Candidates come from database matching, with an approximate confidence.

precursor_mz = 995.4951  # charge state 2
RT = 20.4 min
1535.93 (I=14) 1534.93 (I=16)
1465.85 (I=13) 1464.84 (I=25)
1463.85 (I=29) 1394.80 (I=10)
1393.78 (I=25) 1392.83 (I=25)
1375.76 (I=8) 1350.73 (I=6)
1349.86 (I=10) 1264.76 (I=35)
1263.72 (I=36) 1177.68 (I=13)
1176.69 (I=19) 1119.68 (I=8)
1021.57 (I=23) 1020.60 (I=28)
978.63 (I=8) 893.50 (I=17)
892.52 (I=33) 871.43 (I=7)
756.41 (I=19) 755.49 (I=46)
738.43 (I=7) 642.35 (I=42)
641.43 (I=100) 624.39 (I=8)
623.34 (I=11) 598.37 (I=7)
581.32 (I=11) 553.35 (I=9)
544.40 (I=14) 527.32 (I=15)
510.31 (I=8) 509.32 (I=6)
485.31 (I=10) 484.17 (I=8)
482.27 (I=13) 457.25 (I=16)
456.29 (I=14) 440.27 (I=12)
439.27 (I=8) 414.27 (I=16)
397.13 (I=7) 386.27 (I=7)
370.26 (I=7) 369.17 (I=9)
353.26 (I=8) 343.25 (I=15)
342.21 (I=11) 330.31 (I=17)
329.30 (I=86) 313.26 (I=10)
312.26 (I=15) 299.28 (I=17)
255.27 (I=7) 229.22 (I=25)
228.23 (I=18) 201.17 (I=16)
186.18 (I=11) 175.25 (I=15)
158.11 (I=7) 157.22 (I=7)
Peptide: LDLNAAESGVQHNPSQPGR
Estimated confidence: almost certain, 99%
PTMs: none; Monoisotopic mass: 1988.9664 Da; Share of listed intensity explained: 79%; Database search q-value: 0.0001; Organism: Apis mellifera; Residues whose order the peaks leave open: L1-D2, P17-G18
Fragment matches:
1535.93 (I=14)(y(15)+i) 1534.93 (I=16)(y(15))
1465.85 (I=13)(?) 1464.84 (I=25)(y(14)+i)
1463.85 (I=29)(y(14)) 1394.80 (I=10)(?)
1393.78 (I=25)(y(13)+i) 1392.83 (I=25)(y(13))
1375.76 (I=8)(y(13)-NH3) 1350.73 (I=6)(b(13)+i)
1349.86 (I=10)(b(13)) 1264.76 (I=35)(y(12)+i)
1263.72 (I=36)(y(12)) 1177.68 (I=13)(y(11)+i)
1176.69 (I=19)(y(11)) 1119.68 (I=8)(y(10))
1021.57 (I=23)(y(9)+i) 1020.60 (I=28)(y(9))
978.63 (I=8)(?) 893.50 (I=17)(y(8)+i)
892.52 (I=33)(y(8)) 871.43 (I=7)(b(9))
756.41 (I=19)(y(7)+i) 755.49 (I=46)(y(7))
738.43 (I=7)(y(7)-NH3) 642.35 (I=42)(y(6)+i)
641.43 (I=100)(y(6)) 624.39 (I=8)(?)
623.34 (I=11)(y(6)-H2O or y(12)-H2O(2+)) 598.37 (I=7)(b(6))
581.32 (I=11)(b(6)-NH3) 553.35 (I=9)(?)
544.40 (I=14)(y(5)) 527.32 (I=15)(b(5) or y(5)-NH3)
510.31 (I=8)(b(5)-NH3) 509.32 (I=6)(b(5)-H2O)
485.31 (I=10)(?) 484.17 (I=8)(?)
482.27 (I=13)(?) 457.25 (I=16)(y(4))
456.29 (I=14)(b(4)) 440.27 (I=12)(y(4)-NH3)
439.27 (I=8)(b(4)-NH3) 414.27 (I=16)(?)
397.13 (I=7)(?) 386.27 (I=7)(?)
370.26 (I=7)(?) 369.17 (I=9)(?)
353.26 (I=8)(?) 343.25 (I=15)(?)
342.21 (I=11)(b(3)) 330.31 (I=17)(?)
329.30 (I=86)(y(3)) 313.26 (I=10)(?)
312.26 (I=15)(y(3)-NH3) 299.28 (I=17)(?)
255.27 (I=7)(?) 229.22 (I=25)(b(2))
228.23 (I=18)(?) 201.17 (I=16)(a(2))
186.18 (I=11)(?) 175.25 (I=15)(y(1))
158.11 (I=7)(?) 157.22 (I=7)(y(1)-H2O)

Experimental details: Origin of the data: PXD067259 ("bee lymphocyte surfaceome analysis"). Source species: Apis mellifera. Sample details: material: hemocytes; extract: cell-surface tryptic shaving peptides. Cleaved with trypsin. The mass spectrometer used was Orbitrap Exploris 240, with HCD as the fragmentation method. MS2 resolution: low (0.5 m/z tolerance).